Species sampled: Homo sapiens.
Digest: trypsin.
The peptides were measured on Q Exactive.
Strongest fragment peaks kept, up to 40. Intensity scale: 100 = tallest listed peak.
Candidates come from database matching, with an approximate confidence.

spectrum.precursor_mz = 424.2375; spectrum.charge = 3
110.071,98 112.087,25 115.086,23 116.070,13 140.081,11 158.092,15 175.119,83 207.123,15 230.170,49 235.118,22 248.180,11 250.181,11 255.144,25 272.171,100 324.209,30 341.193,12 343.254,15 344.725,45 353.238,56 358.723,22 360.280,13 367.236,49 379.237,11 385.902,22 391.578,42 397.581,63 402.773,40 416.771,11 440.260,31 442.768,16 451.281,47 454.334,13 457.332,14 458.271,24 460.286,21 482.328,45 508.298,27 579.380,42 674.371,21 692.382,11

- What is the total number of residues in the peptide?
  It contains 8 residues.

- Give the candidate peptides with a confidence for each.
  [TMT6plex]-LRPHVS[Phospho]PR - 99%

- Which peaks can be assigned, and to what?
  {"110.071": "immonium H", "112.087": "immonium R-NH3", "158.092": "y1-NH3", "175.119": "y1", "207.123": "int(PH-CO)", "230.170": "whole tag", "235.118": "int(PH)", "250.181": "b2++", "255.144": "y2-NH3", "272.171": "y2", "341.193": "y3-H3PO4", "343.254": "b1", "358.723": "b4-NH3++", "367.236": "b4++", "391.578": "precursor-H3PO4+++", "416.771": "b5++", "440.260": "y4-H3PO4", "451.281": "b6-H3PO4++", "482.328": "b2-NH3", "579.380": "b3-NH3", "674.371": "y6-H3PO4"}

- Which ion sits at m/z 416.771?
  It is b5++ at m/z 416.771: the first 5 residues (LRPHV), charge 2+.

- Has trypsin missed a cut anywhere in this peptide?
  None.

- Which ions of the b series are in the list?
  b1, b2, b4 and b5.

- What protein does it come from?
  Transcription factor RelB (RELB, Q01201), residues 212 to 219.